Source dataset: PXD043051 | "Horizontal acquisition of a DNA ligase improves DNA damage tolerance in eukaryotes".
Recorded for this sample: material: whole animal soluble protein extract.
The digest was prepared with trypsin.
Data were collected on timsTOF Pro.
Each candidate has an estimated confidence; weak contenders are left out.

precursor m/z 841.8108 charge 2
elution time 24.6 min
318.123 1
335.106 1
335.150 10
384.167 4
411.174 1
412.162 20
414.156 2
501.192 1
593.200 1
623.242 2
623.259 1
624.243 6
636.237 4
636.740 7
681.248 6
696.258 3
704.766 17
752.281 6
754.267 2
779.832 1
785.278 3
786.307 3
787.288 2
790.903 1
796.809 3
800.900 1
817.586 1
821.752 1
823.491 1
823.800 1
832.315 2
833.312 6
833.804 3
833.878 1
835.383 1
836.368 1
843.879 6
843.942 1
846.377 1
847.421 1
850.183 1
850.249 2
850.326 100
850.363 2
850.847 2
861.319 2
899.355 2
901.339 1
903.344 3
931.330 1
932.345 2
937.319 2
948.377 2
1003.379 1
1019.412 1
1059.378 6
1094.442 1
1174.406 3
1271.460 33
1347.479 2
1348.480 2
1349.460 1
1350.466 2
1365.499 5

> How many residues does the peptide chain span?
The peptide is 13 residues long.

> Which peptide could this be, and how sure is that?
(-17.03)-QYHPDC(+57.02)FAC(+57.02)ADC(+57.02)R
How sure: 99%

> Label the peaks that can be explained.
318.12  y2-NH3
335.15  y2
384.17  a3
412.16  b3
624.24  b5
636.24  y10^2+
681.25  y5
696.26  y11-NH3^2+
704.77  y11^2+
752.28  y6
786.31  y12^2+
833.31  prec-NH3^2+
899.36  y7
903.34  a7
931.33  b7
1059.38  y8
1174.41  y9
1271.46  y10
1348.48  b11

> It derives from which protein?
LIM zinc-binding domain-containing protein (EDS130_LOCUS15641, A0A814HVL4, Adineta ricciae), residues 24 to 36 (other genes whose proteins hold it: 5).